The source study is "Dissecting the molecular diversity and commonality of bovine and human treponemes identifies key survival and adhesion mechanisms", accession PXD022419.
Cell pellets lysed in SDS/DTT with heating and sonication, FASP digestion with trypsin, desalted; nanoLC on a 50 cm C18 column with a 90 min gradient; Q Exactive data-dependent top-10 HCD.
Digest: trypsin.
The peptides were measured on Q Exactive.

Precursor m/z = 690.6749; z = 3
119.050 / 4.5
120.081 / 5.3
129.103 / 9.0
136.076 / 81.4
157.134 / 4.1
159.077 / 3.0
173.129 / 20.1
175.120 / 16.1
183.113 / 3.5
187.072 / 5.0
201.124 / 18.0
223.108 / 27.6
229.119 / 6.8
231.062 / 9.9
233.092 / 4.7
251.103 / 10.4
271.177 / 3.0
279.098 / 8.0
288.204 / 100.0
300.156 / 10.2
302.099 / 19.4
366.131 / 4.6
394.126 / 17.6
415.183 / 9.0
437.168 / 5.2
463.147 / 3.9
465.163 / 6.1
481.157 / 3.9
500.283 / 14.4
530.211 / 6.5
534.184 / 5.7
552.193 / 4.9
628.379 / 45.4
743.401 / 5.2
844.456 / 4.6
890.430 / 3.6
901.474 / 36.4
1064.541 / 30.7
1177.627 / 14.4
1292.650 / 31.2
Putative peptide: ISYDDAIDLYGTDKPDIR
Confidence: 99%
Chemical formula: C91H140N22O33
Precursor neutral mass: 2069.003 Da
Peak annotations:
m/z 136.08: immonium Y
m/z 159.08: internal GT
m/z 173.13: a2+
m/z 175.12: y1+
m/z 183.11: b2-H2O+
m/z 187.07: internal DA
m/z 201.12: b2+
m/z 223.11: internal SY-CO
m/z 229.12: internal ID
m/z 231.06: internal DD
m/z 233.09: internal SY-H2O
m/z 251.10: internal SY
m/z 271.18: y2-NH3+
m/z 279.10: internal YD
m/z 288.20: y2+
m/z 300.16: internal DAI
m/z 302.10: internal DDA
m/z 366.13: internal SYD
m/z 394.13: internal YDD
m/z 415.18: internal DDAI
m/z 437.17: internal YGTD
m/z 465.16: internal YDDA
m/z 481.16: internal SYDD
m/z 500.28: y4+
m/z 628.38: y5+
m/z 743.40: y6+
m/z 844.46: y7+
m/z 901.47: y8+
m/z 1064.54: y9+
m/z 1177.63: y10+
m/z 1292.65: y11+